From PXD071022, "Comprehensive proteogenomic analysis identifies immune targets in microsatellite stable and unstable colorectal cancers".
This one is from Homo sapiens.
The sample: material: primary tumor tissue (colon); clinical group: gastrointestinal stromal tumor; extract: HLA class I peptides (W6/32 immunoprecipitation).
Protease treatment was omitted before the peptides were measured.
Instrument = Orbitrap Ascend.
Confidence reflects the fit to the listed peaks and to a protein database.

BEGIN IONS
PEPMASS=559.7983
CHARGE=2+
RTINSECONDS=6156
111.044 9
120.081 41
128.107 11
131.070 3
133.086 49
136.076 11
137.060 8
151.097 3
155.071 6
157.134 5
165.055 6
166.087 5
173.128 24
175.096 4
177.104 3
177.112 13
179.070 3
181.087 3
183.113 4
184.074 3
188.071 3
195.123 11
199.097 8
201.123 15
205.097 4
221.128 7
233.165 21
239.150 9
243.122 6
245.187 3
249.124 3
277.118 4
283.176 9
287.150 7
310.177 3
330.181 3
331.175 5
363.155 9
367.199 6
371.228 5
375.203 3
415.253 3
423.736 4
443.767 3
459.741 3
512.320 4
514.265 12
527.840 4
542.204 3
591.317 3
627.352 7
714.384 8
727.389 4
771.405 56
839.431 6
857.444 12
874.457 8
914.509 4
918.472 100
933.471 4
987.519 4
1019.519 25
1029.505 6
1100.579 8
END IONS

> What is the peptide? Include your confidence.
VTFGSIFGYK
Confidence: very strong, 99%

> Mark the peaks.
{"120.081": "imm. F", "136.076": "imm. Y", "173.128": "a2", "177.104": "int(FG-CO)", "183.113": "b2-H2O", "201.123": "b2", "205.097": "int(FG)", "221.128": "int(TF-CO)", "249.124": "int(TF)", "310.177": "y2", "330.181": "b3-H2O", "367.199": "y3", "459.741": "y8^2", "514.265": "y4", "627.352": "y5", "714.384": "y6", "771.405": "y7", "918.472": "y8", "1019.519": "y9"}

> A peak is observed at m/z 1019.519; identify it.
Ion: y9. m/z: 1019.519. Corresponds to the last 9 residues (TFGSIFGYK), charge 1+.

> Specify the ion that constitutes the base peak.
The signal at m/z 918.472 corresponds to y8, namely the last 8 residues (FGSIFGYK), charge 1+.